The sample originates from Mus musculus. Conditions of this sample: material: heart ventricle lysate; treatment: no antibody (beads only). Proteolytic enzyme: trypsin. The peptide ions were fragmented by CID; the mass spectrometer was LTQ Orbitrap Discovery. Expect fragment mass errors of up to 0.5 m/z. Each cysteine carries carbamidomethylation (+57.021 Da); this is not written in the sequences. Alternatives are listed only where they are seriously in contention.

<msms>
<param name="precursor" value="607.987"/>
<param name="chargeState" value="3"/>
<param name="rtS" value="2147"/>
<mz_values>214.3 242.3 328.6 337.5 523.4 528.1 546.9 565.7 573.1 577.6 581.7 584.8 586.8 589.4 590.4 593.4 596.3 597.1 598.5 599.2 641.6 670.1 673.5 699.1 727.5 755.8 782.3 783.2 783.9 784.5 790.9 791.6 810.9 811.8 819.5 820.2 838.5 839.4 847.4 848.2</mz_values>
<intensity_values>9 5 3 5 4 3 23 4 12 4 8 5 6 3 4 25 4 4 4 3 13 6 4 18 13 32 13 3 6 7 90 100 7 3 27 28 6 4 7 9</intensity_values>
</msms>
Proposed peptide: unidentified
Precursor neutral mass: 1820.939 Da